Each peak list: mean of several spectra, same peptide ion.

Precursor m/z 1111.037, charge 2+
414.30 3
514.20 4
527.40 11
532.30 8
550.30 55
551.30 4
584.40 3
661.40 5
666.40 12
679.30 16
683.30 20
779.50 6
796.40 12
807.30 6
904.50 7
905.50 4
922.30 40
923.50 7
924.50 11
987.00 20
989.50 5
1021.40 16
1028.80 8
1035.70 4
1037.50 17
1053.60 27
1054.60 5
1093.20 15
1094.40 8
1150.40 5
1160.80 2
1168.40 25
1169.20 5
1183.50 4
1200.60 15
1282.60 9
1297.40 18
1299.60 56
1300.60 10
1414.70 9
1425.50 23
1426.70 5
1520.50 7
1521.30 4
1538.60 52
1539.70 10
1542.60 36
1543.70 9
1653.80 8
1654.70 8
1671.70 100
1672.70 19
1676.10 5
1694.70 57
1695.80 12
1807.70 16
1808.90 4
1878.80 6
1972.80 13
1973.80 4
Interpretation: VNEAIGVLQEFVDQEPGFTE, high, 99%
Modified residues: none
Theoretical neutral mass: 2220.0586 Da
Matched intensity: 84%
From protein: Polyadenylate-binding protein, cytoplasmic and nuclear (pab1, P31209)
Organism: Schizosaccharomyces pombe
Residues the ladder does not order: V1-E3, P16-F18, T19-E20
Matched peaks:
414.30,b4
550.30,y5
551.30,y5 isotope
584.40,b6
666.40,b7-17
679.30,y6
683.30,b7
779.50,b8-17
796.40,b8
807.30,y7
922.30,y8
924.50,b9
1021.40,y9
1053.60,b10
1054.60,b10 isotope
1150.40,y10-18
1168.40,y10
1183.50,b11-17
1200.60,b11
1282.60,b12-17
1297.40,y11
1299.60,b12
1300.60,b12 isotope
1414.70,b13
1425.50,y12
1426.70,y12 isotope
1520.50,y13-18
1521.30,y13-18 isotope
1538.60,y13
1539.70,y13 isotope
1542.60,b14
1543.70,b14 isotope
1653.80,b15-18
1671.70,b15
1672.70,b15 isotope
1694.70,y15
1695.80,y15 isotope
1807.70,y16
1878.80,y17
1972.80,b18
1973.80,b18 isotope

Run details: This one is from Schizosaccharomyces pombe. Ions fragmented via CID. Expect fragment mass errors of up to 0.5 m/z.